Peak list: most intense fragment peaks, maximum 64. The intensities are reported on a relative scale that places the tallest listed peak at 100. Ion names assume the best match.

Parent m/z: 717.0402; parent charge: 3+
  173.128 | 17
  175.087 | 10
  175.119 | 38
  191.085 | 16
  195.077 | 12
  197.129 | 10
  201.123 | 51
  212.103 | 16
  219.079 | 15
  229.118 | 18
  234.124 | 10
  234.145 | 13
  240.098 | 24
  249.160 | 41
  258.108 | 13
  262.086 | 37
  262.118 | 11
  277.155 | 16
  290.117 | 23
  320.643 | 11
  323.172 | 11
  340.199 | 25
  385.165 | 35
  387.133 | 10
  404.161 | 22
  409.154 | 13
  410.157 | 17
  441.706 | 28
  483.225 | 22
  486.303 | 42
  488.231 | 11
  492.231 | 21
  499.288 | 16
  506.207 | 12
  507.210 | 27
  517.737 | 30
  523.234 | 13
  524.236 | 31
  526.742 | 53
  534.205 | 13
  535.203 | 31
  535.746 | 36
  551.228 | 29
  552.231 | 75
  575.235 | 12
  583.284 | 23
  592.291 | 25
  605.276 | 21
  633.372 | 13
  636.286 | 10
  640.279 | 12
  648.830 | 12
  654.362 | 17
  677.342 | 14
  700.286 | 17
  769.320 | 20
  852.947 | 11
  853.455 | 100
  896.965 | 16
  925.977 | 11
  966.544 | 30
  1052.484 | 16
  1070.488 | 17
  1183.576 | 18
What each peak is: 486.303 = y4 | 633.372 = y5 +F | 853.455 = y7 +GY | 966.544 = y8 +L | 640.279 = b5 | 320.643 = b5++ | 769.320 = b6 +E | 385.165 = b6++ | 441.706 = b7++ +L | 492.231 = b8++ +T | 1070.488 = b9 +S | 535.746 = b9++ | 1183.576 = b10 +L | 592.291 = b10++ | 648.830 = b11++ +L | 677.342 = b12++ +G | 483.225 = b8-H2O++ | 1052.484 = b9-H2O | 526.742 = b9-H2O++ | 583.284 = b10-H2O++ | 340.199 = internal PNK
Putative IDs:
- SRH[Carbamidomethyl]SDELTSLLGYFPNKK, 60%
- SRHSD[Carbamidomethyl]ELTSLLGYFPNKK, 5%
Too few site-determining ions to place the modification firmly.
Neutral mass: 2148.099 Da

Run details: The sample under study is from Homo sapiens. MRN (Expi293F) with 80 bp dsDNA, ATP and ATM crosslinked with BS3, SDS-PAGE, in-gel trypsin digestion, C18 StageTips; EASY-nLC 1200 55 cm C18 column, Orbitrap Exploris 480 DDA top10, stepped HCD; xiSEARCH crosslink search. Sample details: material: purified recombinant MRN complex with ATM and DNA; strain: Expi293F (expression host); treatment: BS3 crosslinking with 80 bp dsDNA, ATP and ATM; extract: in-gel trypsin digest. Proteins were cut into peptides with trypsin. Instrument | Orbitrap Exploris 480. Peaks come from MaxQuant's processed lists, in which most multiply charged fragments are given as 1+.